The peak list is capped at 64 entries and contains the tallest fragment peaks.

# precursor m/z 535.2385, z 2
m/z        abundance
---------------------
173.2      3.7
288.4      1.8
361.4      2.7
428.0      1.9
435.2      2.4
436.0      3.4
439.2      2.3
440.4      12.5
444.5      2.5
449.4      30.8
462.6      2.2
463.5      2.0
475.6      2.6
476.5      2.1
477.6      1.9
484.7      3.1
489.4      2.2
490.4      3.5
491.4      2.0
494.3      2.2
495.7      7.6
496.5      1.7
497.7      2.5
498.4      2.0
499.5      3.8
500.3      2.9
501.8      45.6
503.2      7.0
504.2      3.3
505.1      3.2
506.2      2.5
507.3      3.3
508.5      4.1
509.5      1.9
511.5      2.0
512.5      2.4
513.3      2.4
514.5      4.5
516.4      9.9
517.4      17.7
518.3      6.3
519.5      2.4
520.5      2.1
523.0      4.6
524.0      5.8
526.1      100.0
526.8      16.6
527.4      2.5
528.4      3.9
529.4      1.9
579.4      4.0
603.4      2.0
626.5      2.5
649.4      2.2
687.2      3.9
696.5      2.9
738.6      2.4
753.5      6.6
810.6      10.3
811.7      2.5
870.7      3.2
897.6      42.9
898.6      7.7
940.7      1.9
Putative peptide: TASGGD[Carbamidomethyl]YWR
Posterior probability: 0.75
Peak annotations:
361.4 y2+
696.5 y4+
753.5 y5+
810.6 y6+
897.6 y7+
449.4 y7++
173.2 b2+
440.4 y7-H2O++
528.4 b6-H2O+
526.1 parent-H2O++
811.7 y6+ iso1
898.6 y7+ iso1

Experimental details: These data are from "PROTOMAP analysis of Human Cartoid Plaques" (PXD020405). Taxonomy: Homo sapiens. Conditions of this sample: material: carotid atherosclerotic plaque tissue; clinical group: carotid atherosclerosis; method: SDS-PAGE in-gel tryptic digest, label-free LC-MS/MS; fraction: gel band 1. Cleavage enzyme: trypsin. Fragmentation was done with CID. Expect fragment mass errors of up to 0.5 m/z.